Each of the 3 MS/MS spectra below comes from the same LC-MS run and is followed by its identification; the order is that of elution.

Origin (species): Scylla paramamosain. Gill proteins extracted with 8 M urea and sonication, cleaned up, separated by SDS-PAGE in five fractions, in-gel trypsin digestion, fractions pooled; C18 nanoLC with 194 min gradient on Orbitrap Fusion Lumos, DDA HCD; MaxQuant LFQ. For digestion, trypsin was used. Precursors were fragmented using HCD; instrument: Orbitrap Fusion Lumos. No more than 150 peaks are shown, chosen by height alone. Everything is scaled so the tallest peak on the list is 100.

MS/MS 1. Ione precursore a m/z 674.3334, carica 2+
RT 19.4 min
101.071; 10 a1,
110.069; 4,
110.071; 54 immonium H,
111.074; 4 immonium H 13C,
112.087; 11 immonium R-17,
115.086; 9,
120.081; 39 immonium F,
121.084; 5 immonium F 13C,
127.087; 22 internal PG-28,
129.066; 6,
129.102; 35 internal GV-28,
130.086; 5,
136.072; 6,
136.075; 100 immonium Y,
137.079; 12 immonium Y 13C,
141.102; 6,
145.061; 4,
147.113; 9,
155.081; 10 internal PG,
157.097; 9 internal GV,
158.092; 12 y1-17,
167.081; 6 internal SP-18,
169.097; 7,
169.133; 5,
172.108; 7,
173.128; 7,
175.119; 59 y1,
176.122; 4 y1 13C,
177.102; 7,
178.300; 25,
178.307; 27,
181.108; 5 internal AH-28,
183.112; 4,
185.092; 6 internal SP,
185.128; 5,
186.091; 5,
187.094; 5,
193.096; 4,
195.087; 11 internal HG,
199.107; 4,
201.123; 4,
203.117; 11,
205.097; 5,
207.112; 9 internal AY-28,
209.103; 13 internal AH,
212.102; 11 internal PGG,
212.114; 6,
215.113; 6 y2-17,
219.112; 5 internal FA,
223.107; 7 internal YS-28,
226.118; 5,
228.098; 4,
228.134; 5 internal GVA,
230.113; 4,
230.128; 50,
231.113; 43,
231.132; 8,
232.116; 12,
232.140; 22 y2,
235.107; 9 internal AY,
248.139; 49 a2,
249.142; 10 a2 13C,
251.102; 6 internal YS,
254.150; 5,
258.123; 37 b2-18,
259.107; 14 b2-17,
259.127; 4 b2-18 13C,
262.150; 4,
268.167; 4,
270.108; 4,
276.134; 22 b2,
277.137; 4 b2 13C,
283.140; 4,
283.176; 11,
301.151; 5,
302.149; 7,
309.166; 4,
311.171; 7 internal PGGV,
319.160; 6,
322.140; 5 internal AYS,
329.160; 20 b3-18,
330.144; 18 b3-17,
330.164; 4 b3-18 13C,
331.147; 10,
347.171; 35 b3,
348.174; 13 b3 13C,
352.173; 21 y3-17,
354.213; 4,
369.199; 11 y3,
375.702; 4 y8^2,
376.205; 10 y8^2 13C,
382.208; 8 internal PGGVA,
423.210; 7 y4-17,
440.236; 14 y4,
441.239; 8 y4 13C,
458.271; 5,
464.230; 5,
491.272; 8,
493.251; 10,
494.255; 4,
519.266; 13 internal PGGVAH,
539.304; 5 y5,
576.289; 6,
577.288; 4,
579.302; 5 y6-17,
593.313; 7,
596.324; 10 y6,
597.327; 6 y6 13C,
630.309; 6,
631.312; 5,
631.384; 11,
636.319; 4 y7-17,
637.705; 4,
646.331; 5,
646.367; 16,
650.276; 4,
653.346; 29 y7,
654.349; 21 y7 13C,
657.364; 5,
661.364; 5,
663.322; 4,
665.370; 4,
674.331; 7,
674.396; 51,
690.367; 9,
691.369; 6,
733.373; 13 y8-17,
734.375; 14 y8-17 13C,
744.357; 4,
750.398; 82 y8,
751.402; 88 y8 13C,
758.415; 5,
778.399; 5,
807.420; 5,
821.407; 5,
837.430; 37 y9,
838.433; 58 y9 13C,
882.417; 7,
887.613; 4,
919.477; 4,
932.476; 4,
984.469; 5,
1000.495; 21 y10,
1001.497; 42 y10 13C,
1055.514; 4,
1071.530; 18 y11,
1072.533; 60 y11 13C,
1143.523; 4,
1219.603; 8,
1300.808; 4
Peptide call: QFAYSPGGVAHGR with an M+1 precursor
ID confidence: very strong
Mods: none | Explained intensity: 68% | Taxon: Scylla paramamosain | Residues the ladder does not order: Q1-F2

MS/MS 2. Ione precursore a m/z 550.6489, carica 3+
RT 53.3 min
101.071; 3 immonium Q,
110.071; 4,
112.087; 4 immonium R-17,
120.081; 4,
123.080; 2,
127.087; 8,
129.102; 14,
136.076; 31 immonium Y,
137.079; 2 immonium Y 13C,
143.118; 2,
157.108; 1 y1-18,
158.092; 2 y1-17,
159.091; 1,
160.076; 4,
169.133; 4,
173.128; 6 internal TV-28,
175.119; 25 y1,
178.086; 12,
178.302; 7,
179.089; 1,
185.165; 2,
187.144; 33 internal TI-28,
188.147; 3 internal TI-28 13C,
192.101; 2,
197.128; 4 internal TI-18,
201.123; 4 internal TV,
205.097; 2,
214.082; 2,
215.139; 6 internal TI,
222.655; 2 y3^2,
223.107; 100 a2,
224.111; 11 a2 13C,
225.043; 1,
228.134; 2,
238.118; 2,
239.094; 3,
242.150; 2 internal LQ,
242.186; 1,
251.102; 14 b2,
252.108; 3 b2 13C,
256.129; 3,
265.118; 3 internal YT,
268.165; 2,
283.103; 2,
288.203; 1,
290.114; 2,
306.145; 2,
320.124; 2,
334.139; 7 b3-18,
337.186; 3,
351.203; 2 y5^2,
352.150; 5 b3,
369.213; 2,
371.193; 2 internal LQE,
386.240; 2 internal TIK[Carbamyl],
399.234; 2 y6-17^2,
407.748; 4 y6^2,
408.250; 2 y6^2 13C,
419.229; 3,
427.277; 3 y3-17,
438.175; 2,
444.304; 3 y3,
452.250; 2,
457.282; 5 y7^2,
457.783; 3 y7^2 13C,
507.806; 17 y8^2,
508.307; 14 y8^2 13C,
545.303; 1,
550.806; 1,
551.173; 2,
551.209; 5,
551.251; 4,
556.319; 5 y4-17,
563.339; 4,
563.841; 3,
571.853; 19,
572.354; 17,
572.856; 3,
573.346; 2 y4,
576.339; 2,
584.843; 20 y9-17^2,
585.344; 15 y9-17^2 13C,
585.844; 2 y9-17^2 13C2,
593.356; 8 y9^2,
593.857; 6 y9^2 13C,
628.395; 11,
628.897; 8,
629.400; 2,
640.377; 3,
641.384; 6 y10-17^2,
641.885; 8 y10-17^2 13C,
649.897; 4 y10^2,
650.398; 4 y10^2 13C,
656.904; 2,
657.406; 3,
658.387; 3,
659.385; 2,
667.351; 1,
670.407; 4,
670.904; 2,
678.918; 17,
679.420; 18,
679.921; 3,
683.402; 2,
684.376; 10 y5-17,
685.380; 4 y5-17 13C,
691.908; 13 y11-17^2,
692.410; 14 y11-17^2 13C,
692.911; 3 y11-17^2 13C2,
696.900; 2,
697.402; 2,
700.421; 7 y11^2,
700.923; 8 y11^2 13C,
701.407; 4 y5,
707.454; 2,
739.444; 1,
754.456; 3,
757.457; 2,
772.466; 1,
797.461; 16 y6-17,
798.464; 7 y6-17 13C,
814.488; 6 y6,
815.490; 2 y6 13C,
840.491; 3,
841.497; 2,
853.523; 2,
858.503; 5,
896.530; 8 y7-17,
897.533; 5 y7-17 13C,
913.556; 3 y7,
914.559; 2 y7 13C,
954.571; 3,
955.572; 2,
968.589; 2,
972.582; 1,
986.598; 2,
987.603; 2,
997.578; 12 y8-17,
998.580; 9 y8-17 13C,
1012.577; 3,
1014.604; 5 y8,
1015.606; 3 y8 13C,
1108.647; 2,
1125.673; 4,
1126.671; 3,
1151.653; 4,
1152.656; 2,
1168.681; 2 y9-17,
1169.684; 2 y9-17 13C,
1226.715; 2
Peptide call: SYTIK[Carbamyl]TVLQELRR
ID confidence: strong
Mods: carbamylation on K5 | Explained intensity: 65% | Taxon: Scylla paramamosain | Residues the ladder does not order: S1-Y2, L11-R12

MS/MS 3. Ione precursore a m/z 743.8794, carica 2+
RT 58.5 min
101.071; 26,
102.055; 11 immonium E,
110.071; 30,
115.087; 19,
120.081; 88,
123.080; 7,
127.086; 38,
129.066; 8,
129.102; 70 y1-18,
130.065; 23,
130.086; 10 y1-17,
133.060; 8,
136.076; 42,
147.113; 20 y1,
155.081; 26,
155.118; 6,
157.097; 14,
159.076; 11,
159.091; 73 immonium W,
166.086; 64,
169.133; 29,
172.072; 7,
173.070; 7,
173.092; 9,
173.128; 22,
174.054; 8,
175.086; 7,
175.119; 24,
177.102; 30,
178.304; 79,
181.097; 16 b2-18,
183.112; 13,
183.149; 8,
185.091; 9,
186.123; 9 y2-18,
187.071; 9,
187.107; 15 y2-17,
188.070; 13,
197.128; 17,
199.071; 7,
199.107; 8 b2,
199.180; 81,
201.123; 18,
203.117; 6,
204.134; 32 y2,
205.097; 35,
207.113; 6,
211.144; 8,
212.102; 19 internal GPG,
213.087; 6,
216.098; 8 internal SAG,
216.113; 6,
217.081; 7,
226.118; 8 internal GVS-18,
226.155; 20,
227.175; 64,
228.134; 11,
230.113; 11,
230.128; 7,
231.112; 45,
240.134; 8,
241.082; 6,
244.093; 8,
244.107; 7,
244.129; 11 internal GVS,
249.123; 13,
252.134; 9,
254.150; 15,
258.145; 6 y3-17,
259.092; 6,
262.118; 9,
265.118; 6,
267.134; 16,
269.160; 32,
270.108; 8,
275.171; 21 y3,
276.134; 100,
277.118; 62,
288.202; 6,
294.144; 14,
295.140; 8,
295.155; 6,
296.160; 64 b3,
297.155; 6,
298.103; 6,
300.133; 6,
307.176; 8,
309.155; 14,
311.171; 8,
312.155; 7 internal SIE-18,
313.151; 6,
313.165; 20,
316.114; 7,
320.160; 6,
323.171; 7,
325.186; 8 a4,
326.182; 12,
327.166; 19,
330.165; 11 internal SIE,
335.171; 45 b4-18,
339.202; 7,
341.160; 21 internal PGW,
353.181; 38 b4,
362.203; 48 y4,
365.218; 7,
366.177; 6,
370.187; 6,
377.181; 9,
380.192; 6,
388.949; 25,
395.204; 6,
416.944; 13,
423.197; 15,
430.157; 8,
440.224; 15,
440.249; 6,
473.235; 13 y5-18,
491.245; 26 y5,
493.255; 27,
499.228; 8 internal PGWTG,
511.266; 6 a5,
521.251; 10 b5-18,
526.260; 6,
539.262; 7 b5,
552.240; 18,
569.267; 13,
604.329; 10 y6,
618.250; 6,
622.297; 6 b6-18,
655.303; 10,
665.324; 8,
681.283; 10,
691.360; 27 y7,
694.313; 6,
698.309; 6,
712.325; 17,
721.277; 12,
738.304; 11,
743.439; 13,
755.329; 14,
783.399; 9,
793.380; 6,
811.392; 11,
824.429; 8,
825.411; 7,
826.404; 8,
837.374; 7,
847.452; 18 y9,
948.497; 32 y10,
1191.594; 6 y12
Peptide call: [Formyl]-LGPGWTGVSIESAGK
ID confidence: strong
Mods: formylation on the N-terminus | Explained intensity: 29% | Taxon: Scylla paramamosain | Residues the ladder does not order: L1-G2, G7-V8